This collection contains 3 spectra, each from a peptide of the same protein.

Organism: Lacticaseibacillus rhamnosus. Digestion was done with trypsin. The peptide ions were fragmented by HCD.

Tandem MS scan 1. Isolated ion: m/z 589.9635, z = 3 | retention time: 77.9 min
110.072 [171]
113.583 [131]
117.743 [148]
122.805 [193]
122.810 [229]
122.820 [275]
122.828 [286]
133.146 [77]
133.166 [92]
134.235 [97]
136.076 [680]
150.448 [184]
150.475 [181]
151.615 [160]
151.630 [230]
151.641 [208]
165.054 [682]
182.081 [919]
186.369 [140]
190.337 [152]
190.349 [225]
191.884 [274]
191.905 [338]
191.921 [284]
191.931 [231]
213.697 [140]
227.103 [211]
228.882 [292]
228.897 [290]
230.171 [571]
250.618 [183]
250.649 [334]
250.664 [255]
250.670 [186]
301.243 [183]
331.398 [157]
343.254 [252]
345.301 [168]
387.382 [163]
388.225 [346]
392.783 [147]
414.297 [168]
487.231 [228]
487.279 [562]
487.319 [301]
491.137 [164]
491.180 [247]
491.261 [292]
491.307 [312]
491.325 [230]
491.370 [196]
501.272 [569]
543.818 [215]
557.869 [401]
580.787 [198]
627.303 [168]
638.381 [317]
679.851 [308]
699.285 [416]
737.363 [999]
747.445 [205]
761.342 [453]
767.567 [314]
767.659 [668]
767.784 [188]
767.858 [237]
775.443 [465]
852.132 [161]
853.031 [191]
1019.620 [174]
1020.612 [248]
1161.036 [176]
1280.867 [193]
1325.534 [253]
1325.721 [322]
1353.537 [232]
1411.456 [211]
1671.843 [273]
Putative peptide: (+229.16)-LAHSHPEIEDDIY 99%
Matched peaks: 737.363 is b(11)^2; 182.081 is y(1); 136.076 is Imm-Y; 230.171 is whole tag; 501.272 is b(7)^2; 775.443 is b(5); 699.285 is int. PEIEDD; 388.225 is b(5)^2; 638.381 is b(4); 679.851 is b(10)^2; 343.254 is b(1); 747.445 is a(5); 110.072 is Imm-H; 414.297 is b(2)

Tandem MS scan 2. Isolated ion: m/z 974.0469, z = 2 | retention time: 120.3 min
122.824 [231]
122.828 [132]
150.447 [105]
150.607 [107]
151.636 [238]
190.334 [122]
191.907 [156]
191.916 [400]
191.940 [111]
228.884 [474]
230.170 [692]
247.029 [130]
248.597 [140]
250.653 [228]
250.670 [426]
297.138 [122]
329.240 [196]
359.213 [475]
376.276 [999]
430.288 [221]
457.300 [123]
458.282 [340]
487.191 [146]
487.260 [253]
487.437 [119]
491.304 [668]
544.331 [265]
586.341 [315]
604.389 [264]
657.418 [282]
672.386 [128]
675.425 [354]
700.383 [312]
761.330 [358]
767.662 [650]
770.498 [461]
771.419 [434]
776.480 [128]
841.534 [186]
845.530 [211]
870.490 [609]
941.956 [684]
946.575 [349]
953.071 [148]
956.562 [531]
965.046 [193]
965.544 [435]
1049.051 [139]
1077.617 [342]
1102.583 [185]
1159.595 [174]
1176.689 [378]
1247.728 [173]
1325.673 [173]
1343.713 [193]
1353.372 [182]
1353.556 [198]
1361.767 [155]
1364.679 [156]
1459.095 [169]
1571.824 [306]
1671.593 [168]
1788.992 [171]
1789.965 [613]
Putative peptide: (+229.16)-EVQNAVMTGIALDK(+229.16) 90%
Matched peaks: 376.276 is y(1); 230.170 is whole tag; 491.304 is y(2); 870.490 is b(6); 359.213 is b(1); 770.498 is y(5)-18; 965.544 is prec-17^2; 771.419 is b(5); 1176.689 is y(9); 675.425 is y(4); 946.575 is y(7); 1077.617 is y(8); 458.282 is b(2); 586.341 is b(3); 700.383 is b(4); 1571.824 is b(13); 657.418 is y(4)-18; 604.389 is y(3); 430.288 is a(2); 845.530 is y(6); 965.046 is prec-18^2; 1343.713 is b(11); 1102.583 is b(8); 1159.595 is b(9); 1247.728 is y(10); 1361.767 is y(11); 672.386 is y(11)-18^2

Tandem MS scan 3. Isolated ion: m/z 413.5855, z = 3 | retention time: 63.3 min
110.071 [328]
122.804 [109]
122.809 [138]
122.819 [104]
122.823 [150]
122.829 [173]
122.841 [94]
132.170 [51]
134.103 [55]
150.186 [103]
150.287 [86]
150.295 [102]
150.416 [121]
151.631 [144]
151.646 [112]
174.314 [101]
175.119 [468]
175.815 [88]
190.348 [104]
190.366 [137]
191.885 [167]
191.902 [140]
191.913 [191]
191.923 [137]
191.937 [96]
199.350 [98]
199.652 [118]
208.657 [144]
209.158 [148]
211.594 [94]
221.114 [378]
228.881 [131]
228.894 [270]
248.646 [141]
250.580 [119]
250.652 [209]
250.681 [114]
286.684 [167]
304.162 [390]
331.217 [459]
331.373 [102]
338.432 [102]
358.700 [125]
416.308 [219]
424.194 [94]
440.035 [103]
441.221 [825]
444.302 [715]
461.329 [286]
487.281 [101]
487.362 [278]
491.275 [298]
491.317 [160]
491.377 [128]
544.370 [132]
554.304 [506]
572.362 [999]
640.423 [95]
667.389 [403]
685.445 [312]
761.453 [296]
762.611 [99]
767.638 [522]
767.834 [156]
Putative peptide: (+229.16)-TIQLLHER 99%
Matched peaks: 572.362 is b(3); 441.221 is y(3); 444.302 is b(2); 554.304 is y(4); 175.119 is y(1); 331.217 is b(1); 667.389 is y(5); 304.162 is y(2); 221.114 is y(3)^2; 110.071 is Imm-H; 685.445 is b(4); 416.308 is a(2); 544.370 is a(3); 424.194 is y(3)-17

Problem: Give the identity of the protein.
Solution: Phosphatidylglycerophosphatase A (BWR10_03795, A0A0E3CMW7).

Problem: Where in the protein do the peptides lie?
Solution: TIQLLHER (11-18), EVQNAVMTGIALDK (57-70), LAHSHPEIEDDIY (155-167).

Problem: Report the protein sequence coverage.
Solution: 35 of 167 residues; coverage 21%.